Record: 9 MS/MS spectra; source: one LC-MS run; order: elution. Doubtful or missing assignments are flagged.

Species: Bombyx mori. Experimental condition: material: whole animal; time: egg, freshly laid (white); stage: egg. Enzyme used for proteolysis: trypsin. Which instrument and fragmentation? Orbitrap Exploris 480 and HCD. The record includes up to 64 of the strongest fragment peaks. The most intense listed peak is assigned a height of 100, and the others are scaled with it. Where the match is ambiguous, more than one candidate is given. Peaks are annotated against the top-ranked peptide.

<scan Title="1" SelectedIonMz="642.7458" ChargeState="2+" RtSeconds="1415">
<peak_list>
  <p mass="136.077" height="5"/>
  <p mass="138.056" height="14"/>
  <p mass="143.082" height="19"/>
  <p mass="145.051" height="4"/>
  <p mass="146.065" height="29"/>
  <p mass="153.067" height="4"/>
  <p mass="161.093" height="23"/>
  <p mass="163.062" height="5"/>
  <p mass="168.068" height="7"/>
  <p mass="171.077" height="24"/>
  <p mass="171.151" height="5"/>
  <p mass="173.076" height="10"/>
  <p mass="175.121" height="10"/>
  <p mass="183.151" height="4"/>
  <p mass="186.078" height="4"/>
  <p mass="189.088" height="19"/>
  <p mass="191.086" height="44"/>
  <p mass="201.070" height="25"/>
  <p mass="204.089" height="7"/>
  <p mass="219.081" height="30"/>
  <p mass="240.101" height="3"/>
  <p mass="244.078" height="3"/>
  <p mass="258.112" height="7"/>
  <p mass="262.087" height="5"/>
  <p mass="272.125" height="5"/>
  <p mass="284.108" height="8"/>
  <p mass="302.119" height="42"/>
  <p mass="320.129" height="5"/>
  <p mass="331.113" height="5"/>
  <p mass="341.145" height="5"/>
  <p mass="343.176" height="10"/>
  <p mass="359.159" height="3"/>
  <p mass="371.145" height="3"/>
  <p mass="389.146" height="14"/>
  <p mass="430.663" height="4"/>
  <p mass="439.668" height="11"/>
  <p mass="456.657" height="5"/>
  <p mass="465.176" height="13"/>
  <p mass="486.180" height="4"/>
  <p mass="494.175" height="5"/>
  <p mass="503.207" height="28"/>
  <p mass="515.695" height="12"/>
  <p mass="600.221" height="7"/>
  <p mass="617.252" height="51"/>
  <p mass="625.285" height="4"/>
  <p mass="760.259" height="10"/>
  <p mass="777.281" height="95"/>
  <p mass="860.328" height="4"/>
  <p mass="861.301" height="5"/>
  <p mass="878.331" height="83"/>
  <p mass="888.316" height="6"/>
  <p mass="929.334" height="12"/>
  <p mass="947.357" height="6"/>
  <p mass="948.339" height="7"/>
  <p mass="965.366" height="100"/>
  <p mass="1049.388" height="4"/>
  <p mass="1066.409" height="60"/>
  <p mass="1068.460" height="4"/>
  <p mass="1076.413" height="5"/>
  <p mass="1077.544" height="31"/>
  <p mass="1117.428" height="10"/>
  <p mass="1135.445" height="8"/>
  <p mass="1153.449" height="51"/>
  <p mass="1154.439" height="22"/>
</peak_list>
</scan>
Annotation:
965.366 → y8
777.281 → y6
878.331 → y7
1066.409 → y9
617.252 → y5
1153.449 → y10
191.086 → a2
302.119 → b3-H2O
219.081 → b2
503.207 → y4
201.070 → b2-H2O
171.077 → ST-H2O internal
161.093 → ST-CO internal
189.088 → ST internal
389.146 → y6++
439.668 → y7++
760.259 → y6-NH3
343.176 → y3
175.121 → y1
1135.445 → y10-H2O
600.221 → y5-NH3
948.339 → y8-NH3
947.357 → y8-H2O
262.087 → TC[Carbamidomethyl] internal
320.129 → b3
861.301 → y7-NH3
1049.388 → y9-NH3
486.180 → y4-NH3
430.663 → y7-H2O++
860.328 → y7-H2O
244.078 → TC[Carbamidomethyl]-H2O internal
Possible sequences:
- MSTSTC[Carbamidomethyl]NC[Carbamidomethyl]N[Ammonia-loss]AR | medium
Measured neutral mass: 1283.477 Da

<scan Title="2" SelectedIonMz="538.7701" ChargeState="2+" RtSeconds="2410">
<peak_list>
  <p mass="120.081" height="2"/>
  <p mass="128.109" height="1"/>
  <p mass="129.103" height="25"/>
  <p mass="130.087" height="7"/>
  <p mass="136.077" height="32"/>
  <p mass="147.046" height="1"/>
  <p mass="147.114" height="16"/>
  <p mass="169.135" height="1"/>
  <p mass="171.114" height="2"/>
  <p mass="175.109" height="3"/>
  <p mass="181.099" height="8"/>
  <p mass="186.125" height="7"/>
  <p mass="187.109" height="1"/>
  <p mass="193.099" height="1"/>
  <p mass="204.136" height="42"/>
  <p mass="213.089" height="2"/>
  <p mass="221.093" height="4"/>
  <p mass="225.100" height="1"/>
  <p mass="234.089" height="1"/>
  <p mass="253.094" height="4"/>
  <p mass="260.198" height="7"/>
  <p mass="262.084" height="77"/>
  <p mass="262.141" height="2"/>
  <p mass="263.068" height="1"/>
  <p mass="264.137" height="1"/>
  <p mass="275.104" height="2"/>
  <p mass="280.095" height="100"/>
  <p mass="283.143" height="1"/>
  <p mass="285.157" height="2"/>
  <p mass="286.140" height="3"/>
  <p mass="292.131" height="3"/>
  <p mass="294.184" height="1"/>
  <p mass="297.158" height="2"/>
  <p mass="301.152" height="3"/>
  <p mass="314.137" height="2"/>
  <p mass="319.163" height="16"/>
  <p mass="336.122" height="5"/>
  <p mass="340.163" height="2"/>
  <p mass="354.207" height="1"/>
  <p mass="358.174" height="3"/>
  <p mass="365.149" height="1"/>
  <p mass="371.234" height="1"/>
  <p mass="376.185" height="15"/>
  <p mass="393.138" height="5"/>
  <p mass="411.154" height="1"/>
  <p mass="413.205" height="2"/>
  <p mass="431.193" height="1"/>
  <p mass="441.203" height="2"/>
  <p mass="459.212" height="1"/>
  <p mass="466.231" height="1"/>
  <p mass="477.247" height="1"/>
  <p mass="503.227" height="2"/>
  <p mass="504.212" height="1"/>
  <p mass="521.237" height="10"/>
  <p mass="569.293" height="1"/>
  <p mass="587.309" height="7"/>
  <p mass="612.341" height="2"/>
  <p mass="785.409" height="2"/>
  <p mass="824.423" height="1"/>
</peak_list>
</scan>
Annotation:
136.077 → imm. Y
129.103 → y1-H2O
147.114 → y1
130.087 → y1-NH3
587.309 → y5
292.131 → b2
785.409 → y7
262.141 → y2
275.104 → b2-NH3
569.293 → y5-H2O
264.137 → a2
Possible sequences:
- YQPTPN[Deamidated]IDK | low
Measured neutral mass: 1075.526 Da

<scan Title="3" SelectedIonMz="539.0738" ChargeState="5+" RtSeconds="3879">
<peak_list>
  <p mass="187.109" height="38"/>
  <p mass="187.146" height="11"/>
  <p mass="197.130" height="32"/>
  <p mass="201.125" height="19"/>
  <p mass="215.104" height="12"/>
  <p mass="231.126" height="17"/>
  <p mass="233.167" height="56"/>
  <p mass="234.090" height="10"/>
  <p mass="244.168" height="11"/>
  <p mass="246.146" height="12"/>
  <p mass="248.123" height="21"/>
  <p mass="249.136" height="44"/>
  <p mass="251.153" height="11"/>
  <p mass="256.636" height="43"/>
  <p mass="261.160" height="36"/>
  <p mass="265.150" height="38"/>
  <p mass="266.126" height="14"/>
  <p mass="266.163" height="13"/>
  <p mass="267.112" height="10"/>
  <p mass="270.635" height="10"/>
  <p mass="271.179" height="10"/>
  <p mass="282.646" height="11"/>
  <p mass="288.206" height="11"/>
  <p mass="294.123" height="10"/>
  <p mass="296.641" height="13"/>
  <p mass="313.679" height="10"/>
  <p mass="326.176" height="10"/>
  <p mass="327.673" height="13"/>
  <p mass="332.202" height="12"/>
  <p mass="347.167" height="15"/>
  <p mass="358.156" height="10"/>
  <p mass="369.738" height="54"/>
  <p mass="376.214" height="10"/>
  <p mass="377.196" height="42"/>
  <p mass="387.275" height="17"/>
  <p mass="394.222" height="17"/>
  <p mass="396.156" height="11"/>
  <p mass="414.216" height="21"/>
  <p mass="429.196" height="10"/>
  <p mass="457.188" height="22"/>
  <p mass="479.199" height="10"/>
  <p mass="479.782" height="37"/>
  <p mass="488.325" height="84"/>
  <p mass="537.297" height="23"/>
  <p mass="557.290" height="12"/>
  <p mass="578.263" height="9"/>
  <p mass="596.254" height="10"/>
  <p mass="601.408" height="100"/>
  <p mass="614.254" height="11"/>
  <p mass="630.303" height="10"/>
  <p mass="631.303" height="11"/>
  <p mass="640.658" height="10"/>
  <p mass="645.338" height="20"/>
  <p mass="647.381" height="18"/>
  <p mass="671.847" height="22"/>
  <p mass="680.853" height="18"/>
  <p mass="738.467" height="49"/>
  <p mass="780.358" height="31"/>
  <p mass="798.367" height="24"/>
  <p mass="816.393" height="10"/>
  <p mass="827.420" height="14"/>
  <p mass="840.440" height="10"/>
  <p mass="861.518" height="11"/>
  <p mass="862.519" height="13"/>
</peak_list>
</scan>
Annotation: nothing assigned
Possible sequences: unknown
Measured neutral mass: 2690.333 Da

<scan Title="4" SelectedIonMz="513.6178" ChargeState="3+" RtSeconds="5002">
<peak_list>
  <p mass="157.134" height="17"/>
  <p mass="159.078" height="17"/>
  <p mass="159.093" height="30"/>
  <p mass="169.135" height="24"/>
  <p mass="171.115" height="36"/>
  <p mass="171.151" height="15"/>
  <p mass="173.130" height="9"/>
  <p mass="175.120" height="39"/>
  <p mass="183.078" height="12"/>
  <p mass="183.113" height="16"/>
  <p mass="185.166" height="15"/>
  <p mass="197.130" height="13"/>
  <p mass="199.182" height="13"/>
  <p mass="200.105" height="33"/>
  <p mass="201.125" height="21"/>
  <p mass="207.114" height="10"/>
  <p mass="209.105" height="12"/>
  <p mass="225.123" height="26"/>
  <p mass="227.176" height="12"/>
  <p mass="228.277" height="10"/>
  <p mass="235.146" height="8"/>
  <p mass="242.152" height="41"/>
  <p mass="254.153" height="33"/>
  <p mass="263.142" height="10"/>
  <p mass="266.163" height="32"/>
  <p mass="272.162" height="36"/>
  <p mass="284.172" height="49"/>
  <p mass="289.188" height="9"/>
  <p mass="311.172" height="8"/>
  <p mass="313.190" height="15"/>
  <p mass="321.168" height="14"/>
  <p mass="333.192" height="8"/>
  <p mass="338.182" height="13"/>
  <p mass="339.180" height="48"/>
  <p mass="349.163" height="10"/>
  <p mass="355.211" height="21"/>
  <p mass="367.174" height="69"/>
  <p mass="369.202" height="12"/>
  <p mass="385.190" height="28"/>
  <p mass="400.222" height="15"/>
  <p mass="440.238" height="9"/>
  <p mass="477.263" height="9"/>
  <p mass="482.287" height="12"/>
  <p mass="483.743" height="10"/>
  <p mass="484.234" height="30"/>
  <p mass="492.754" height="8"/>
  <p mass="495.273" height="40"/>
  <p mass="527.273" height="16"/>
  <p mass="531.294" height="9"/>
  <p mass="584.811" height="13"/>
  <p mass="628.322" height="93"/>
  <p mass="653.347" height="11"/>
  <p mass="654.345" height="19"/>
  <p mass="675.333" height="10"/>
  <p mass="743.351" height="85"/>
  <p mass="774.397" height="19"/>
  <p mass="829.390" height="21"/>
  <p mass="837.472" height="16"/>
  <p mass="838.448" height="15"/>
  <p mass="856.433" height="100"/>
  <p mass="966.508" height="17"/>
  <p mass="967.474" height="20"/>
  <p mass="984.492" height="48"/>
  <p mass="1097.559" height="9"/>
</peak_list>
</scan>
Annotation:
856.433 → y7
628.322 → y5
743.351 → y6
984.492 → y8
175.120 → y1
272.162 → ISA internal
171.115 → b2
254.153 → ISA-H2O internal
484.234 → y8-NH3++
967.474 → y8-NH3
527.273 → y4
400.222 → SALQ internal
313.190 → ALQ internal
584.811 → y10++
369.202 → y2
483.743 → y8-H2O++
440.238 → y3
492.754 → y8++
Possible sequences:
- GLISALQLDTSAH[Carbamidomethyl]R | medium
Measured neutral mass: 1537.832 Da

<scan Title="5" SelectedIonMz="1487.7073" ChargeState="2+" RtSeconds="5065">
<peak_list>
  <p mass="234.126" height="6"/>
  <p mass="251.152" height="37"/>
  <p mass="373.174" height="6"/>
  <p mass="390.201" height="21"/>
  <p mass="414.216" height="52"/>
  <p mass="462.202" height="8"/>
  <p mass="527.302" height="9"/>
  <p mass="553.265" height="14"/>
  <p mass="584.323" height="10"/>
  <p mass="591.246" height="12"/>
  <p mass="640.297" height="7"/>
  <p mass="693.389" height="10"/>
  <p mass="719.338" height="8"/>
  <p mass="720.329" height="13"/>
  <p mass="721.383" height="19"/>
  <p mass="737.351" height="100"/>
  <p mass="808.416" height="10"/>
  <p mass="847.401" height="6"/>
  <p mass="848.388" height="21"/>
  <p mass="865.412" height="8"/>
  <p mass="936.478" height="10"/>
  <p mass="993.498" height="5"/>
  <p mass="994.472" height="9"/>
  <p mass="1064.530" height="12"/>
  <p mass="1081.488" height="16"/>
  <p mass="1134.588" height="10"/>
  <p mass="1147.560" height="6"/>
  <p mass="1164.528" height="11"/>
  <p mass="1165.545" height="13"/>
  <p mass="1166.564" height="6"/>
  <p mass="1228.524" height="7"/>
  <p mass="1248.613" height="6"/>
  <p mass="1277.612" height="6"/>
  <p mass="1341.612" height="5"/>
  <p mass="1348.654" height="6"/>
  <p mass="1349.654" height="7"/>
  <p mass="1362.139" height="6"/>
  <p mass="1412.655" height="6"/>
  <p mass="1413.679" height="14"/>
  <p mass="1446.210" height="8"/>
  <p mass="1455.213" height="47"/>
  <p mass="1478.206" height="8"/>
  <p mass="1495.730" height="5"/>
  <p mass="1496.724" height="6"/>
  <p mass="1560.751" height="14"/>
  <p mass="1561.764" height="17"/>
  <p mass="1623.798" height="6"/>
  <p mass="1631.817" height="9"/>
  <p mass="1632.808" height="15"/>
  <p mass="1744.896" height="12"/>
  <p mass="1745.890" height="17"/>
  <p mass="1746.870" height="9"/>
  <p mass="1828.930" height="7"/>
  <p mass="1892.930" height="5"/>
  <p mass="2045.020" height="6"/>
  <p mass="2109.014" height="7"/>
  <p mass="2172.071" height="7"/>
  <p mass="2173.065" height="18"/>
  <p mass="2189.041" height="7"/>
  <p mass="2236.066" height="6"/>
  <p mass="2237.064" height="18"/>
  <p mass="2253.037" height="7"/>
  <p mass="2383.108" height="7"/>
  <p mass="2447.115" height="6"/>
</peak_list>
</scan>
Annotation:
737.351 → y6
414.216 → b3
251.152 → b2
390.201 → y3
848.388 → y7-NH3
721.383 → b6
2173.065 → b20-CH4SO isotope
2237.064 → b20 isotope
1745.890 → b16 isotope
1081.488 → y9
1632.808 → b15 isotope
553.265 → y4
720.329 → y6-NH3
1064.530 → b10
1744.896 → b16
591.246 → PSYNE internal
1164.528 → y10-CH4SO
693.389 → a6
584.323 → b5
936.478 → b8
808.416 → b7
1631.817 → b15
527.302 → b4
1478.206 → precursor-NH3++
865.412 → y7
462.202 → PSYN internal
719.338 → y6-H2O
2172.071 → b20-CH4SO
640.297 → y5
1349.654 → y12-CH4SO isotope
1228.524 → y10
373.174 → y3-NH3
2236.066 → b20
847.401 → y7-H2O
1348.654 → y12-CH4SO
1277.612 → y11-CH4SO
1248.613 → b12-H2O
1412.655 → y12
993.498 → b9
1341.612 → y11
Possible sequences:
- LHYIGHSQGATTFFALM[Oxidation]SEQPSYNEK isolated at M+2 | high
Molecular formula: C133H194N34O42S | Monoisotopic mass: 2971.3811 Da | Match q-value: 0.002 | Measured neutral mass: 2973.400 Da (M+2 peak) | Residues whose order the peaks leave open: L1-H2, T11-F14, S18-E19, N24-K26

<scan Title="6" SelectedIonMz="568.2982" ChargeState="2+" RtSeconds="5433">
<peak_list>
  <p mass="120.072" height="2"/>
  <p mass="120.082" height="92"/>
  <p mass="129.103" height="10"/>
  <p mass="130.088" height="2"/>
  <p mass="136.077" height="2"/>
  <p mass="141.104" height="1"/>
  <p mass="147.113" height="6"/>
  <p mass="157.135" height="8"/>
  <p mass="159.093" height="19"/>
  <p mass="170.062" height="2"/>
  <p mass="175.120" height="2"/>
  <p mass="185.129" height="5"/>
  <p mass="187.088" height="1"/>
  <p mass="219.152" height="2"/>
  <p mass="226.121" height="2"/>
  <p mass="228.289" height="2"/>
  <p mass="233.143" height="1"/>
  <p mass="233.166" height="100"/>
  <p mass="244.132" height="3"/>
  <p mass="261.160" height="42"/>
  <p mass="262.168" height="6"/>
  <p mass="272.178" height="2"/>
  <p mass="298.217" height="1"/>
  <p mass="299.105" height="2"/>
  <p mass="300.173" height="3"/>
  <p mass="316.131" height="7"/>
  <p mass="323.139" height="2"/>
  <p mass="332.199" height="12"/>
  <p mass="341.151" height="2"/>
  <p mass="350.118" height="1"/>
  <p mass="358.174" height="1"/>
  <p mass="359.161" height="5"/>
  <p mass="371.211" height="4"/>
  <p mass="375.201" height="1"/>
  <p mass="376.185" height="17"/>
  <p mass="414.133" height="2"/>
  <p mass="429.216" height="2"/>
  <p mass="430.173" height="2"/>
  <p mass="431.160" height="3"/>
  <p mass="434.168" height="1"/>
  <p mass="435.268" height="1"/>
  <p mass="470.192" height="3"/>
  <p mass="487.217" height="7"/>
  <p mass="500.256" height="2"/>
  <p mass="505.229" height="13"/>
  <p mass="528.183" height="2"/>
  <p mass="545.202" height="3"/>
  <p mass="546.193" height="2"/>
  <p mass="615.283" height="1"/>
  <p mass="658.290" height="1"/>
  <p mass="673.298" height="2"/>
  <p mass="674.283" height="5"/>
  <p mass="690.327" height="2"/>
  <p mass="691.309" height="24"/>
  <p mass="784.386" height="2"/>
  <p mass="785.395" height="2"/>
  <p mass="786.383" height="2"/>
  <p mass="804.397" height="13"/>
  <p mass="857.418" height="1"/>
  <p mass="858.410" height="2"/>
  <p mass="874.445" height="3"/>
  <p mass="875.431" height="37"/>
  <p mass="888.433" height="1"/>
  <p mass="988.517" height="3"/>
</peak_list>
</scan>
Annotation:
233.166 → a2
120.082 → imm. F
261.160 → b2
875.431 → y7
691.309 → y5
159.093 → imm. W
376.185 → y3
804.397 → y6
505.229 → y4
332.199 → b3
129.103 → y1-H2O
157.135 → IA-CO internal
316.131 → WE internal
487.217 → y4-H2O
147.113 → y1
359.161 → y3-NH3
185.129 → IA internal
674.283 → y5-NH3
371.211 → ALW internal
300.173 → LW internal
545.202 → WENN[Deamidated] internal
874.445 → b7
244.132 → y2-H2O
988.517 → y8
130.088 → y1-NH3
500.256 → ALWE internal
673.298 → y5-H2O
786.383 → y6-H2O
858.410 → y7-NH3
429.216 → y7-H2O++
430.173 → WEN internal
272.178 → LW-CO internal
358.174 → y3-H2O
857.418 → b7-NH3
298.217 → IAL internal
Possible sequences:
- FIALWENN[Deamidated]K | fairly high
Molecular formula: C54H78N12O15 | Monoisotopic mass: 1134.5710 Da | Measured neutral mass: 1134.582 Da | Residues whose order the peaks leave open: none

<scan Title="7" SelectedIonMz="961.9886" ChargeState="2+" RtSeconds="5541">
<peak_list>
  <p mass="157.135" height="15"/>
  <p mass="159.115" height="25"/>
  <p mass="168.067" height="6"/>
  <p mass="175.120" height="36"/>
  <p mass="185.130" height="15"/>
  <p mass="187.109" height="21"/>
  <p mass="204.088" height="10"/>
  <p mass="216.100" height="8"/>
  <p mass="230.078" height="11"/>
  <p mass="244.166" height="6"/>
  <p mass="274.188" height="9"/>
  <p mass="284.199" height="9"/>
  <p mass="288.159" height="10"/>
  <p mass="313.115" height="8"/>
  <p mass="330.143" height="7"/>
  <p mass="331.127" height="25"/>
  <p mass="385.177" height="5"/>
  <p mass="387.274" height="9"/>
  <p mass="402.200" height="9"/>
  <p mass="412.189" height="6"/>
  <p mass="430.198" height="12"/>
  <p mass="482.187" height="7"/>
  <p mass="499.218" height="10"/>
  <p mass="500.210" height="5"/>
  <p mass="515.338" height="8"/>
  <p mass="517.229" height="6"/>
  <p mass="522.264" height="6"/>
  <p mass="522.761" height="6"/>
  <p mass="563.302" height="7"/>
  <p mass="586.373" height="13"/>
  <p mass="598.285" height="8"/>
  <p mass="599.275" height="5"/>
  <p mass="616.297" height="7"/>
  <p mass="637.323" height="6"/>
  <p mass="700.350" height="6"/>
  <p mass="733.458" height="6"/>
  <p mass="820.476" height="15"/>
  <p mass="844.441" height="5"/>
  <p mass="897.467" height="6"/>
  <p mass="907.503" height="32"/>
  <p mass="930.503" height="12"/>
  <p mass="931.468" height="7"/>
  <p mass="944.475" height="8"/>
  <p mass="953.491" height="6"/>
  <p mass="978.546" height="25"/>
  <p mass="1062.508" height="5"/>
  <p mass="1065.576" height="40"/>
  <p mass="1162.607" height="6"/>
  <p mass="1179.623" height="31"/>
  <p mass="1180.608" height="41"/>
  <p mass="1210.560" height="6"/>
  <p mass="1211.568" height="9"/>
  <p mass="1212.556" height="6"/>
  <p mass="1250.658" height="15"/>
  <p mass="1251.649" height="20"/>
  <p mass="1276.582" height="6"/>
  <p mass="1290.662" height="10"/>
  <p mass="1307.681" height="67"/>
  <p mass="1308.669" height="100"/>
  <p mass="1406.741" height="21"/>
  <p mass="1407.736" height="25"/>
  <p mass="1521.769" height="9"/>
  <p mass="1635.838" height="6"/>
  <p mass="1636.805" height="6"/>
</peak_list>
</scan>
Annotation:
1307.681 → y13
1065.576 → y10
175.120 → y1
907.503 → y8
1179.623 → y11
978.546 → y9
1407.736 → y14 isotope
331.127 → TNN[Deamidated] internal
159.115 → a2
1406.741 → y14
187.109 → b2
1250.658 → y12
820.476 → y7
586.373 → y5
430.198 → VTNN[Deamidated] internal
230.078 → NN[Deamidated] internal
1290.662 → y13-NH3
499.218 → b5-H2O
288.159 → b3
274.188 → y2
402.200 → b4
387.274 → y3
1521.769 → y15
598.285 → b6-H2O
313.115 → TNN[Deamidated]-H2O internal
216.100 → TN internal
515.338 → y4
330.143 → GANS internal
616.297 → b6
1635.838 → y16
1162.607 → y11-NH3
517.229 → b5
953.491 → precursor-NH3++
599.275 → b6-NH3
500.210 → b5-NH3
385.177 → b4-NH3
Possible sequences:
- SVTNN[Deamidated]VGANSASSFAQLVR | medium
- SVTN[Deamidated]NVGANSASSFAQLVR | very low
Measured neutral mass: 1921.963 Da

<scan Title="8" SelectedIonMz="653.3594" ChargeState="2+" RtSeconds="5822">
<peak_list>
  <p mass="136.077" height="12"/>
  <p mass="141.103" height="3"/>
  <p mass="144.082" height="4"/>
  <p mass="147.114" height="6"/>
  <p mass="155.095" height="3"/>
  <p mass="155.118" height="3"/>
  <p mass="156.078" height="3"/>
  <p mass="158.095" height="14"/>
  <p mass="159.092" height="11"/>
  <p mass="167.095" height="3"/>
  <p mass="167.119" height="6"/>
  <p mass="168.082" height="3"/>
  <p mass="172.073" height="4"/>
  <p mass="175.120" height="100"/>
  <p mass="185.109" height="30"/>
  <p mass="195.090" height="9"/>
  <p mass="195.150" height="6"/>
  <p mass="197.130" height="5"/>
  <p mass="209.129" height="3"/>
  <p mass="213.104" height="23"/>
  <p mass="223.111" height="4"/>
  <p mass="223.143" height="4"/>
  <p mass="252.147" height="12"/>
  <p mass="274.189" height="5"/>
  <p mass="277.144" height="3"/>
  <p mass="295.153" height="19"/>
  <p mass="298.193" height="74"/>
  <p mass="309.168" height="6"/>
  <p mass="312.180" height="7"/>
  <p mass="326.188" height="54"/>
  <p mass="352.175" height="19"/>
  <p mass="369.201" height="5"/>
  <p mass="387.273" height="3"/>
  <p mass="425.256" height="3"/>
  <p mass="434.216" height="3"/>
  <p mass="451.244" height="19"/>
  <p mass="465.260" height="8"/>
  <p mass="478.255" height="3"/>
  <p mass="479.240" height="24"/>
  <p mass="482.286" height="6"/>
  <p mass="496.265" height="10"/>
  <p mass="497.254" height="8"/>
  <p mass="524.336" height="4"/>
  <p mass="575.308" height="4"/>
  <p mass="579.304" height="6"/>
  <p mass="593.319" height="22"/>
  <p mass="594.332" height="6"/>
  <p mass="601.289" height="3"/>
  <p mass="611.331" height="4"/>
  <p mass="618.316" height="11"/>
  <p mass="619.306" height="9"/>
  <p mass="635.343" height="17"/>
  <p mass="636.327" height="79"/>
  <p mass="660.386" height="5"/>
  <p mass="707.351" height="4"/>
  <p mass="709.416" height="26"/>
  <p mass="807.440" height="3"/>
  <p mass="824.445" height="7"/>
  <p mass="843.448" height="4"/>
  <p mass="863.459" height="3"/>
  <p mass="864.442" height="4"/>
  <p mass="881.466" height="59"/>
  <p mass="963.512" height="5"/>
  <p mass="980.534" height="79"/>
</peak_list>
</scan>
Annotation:
175.120 → y1
980.534 → y9
298.193 → a2
881.466 → y8
326.188 → b2
158.095 → y1-NH3
159.092 → imm. W
824.445 → y7
963.512 → y9-NH3
274.189 → y2
172.073 → GN internal
524.336 → y4
864.442 → y8-NH3
387.273 → y3
863.459 → y8-H2O
425.256 → b3
Possible sequences:
- [Delta:H(2)C(2)]-LWVGNGEHIVR | medium
Measured neutral mass: 1304.704 Da

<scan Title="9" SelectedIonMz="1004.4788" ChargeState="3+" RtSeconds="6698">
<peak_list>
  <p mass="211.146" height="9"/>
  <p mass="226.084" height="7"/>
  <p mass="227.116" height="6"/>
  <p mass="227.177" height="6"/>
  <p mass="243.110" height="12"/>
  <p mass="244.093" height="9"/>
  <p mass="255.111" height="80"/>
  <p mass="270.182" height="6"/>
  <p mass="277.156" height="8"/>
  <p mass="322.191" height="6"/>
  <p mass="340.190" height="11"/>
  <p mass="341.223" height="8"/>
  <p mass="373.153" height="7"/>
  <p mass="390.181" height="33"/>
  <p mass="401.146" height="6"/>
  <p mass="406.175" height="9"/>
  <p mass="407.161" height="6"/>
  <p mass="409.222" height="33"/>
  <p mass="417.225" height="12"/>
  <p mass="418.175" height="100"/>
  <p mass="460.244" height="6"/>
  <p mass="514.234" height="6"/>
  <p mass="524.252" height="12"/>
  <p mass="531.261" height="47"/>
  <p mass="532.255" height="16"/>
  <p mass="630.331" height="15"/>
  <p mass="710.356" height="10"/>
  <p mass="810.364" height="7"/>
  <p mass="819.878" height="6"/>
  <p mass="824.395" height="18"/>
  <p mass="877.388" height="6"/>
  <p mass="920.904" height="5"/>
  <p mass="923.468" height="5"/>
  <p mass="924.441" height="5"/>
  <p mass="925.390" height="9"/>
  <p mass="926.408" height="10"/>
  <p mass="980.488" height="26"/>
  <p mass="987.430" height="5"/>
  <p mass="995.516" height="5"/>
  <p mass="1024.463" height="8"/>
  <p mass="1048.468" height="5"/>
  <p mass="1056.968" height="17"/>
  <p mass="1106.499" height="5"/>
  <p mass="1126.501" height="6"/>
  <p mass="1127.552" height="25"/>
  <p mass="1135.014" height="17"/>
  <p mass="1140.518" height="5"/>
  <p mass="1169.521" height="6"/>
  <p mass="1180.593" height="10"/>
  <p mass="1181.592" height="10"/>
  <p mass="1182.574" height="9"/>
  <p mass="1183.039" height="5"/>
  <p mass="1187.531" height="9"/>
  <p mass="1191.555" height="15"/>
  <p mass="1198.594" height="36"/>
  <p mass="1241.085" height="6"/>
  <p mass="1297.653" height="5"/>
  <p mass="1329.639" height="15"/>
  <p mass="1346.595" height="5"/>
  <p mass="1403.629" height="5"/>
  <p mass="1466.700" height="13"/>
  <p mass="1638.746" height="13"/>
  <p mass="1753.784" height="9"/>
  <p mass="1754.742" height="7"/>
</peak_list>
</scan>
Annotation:
1198.594 → b10
417.225 → y3
1181.592 → b10-NH3
1180.593 → b10-H2O
341.223 → b3
1241.085 → b21-NH3++
227.177 → b2
514.234 → y4
1169.521 → y9
1346.595 → b23-NH3++
1403.629 → y11
923.468 → b8-NH3
Possible sequences:
- LLNIKNDEEEPLEASFYVDFMN[Ammonia-loss]NQR | very low
Measured neutral mass: 3010.415 Da